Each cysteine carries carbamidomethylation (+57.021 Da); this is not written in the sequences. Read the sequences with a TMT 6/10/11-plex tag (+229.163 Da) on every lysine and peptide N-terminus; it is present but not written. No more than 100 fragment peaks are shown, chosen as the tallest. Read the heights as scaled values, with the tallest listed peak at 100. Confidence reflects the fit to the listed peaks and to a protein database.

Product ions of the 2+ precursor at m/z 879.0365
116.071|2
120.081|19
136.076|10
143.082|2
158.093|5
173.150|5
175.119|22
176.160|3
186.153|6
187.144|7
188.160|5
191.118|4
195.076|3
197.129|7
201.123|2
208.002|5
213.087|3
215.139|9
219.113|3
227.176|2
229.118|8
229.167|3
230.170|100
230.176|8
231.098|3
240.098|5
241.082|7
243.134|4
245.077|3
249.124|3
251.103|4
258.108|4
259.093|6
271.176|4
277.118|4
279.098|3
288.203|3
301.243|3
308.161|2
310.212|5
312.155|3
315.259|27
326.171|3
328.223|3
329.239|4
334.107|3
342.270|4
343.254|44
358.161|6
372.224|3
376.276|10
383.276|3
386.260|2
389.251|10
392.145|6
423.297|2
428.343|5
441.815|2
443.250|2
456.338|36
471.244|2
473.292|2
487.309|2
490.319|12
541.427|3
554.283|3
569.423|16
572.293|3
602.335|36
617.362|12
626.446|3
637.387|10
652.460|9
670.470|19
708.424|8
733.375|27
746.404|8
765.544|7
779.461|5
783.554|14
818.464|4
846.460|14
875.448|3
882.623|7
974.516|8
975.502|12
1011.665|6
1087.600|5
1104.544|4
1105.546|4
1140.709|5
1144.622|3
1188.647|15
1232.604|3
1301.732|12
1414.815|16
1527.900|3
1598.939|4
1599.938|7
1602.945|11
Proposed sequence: ILITIVEEVETLR - 99%
Mods: only the fixed ones
Calculated monoisotopic mass: 1756.0549 Da
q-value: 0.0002
Species: Homo sapiens
Neutral mass: 1756.058 Da
Peak annotations: cleaved tag (230.170) | b1 (343.254) | b2 (456.338) | a1 (315.259) | y1 (175.119) | b4 (670.470) | b3 (569.423) | y12 (1414.815) | y10 (1188.647) | b5 (783.554) | y5 (617.362) | y11 (1301.732) | y3 (389.251) | b4-H2O (652.460) | y6 (746.404) | y8 (974.516) | b5-H2O (765.544) | b6 (882.623) | b7 (1011.665) | int VEE (358.161) | y1-NH3 (158.093) | b8 (1140.709) | y9 (1087.600) | int LIT-H2O (310.212) | a2 (428.343) | y2-NH3 (271.176) | y7 (875.448) | y2 (288.203) | int LIT (328.223) | a3 (541.427) | y3-NH3 (372.224) | int IVEE (471.244) | int TIVE (443.250)

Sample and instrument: The specimen is from Homo sapiens. Digestion was done with trypsin. Instrument: Q Exactive HF (fragmentation by HCD).